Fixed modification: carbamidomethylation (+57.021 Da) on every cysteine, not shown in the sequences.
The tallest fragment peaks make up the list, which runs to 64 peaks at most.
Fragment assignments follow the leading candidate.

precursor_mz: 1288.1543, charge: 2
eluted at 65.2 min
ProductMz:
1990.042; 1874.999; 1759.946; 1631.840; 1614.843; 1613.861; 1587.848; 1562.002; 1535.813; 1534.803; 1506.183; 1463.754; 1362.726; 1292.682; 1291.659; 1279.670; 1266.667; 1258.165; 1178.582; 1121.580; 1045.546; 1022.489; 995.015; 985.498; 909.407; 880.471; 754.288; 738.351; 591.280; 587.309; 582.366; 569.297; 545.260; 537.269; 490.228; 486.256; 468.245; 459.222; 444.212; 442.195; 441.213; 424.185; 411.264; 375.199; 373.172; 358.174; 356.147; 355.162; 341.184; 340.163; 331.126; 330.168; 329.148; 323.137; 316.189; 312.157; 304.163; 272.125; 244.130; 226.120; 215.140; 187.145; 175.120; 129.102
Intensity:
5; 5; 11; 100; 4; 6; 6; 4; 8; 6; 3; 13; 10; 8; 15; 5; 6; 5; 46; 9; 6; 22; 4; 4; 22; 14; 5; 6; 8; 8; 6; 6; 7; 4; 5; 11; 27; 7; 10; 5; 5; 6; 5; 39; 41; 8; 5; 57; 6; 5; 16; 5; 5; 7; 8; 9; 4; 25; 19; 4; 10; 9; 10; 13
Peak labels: 1631.84 is y16, 355.16 is b3-H2O, 1178.58 is y11, 373.17 is b3, 375.20 is y3, 468.25 is b4-H2O, 272.13 is b2, 909.41 is y8, 1022.49 is y9, 244.13 is a2, 331.13 is TND internal, 1291.66 is y12, 880.47 is y17++, 1463.75 is y14, 486.26 is b4, 1759.95 is y17, 1362.73 is y13, 175.12 is y1, 444.21 is LTND internal, 215.14 is IT internal, 1121.58 is y10, 187.15 is IT-CO internal, 316.19 is TLT internal, 1535.81 is b15-H2O, 591.28 is y5, 587.31 is b5, 358.17 is y3-NH3, 459.22 is TNDK internal, 1534.80 is y15, 1613.86 is y16-H2O, 341.18 is DKP internal, 1045.55 is y20++, 569.30 is b5-H2O, 738.35 is y6, 1875.00 is y18, 1279.67 is parent-NH3++, 490.23 is y4, 304.16 is y2, 995.02 is y19++, 1614.84 is y16-NH3
Best candidate: [+43.0058]-DITLTNDKPATAIGVIGNFTDAER
How sure: secure
Mods: carbamylation on the N-terminus
Theoretical neutral mass: 2574.2926 Da
Precursor mass error: +0.6 ppm
Share of listed intensity explained: 83%
Bonds covered: 21 of 23
Taxon: Homo sapiens
Residues whose order the peaks leave open: D1-I2, G17-N18

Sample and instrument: In terms of species, the sample is from Homo sapiens. Recorded for this sample: clinical group: histologically normal; time: adult; material: monocytes; extract: basic reversed-phase peptide fractionation; method: basic reversed-phase fractionation, LTQ Orbitrap Elite; fraction: 27. Proteins were digested with trypsin. Fragmentation type: HCD.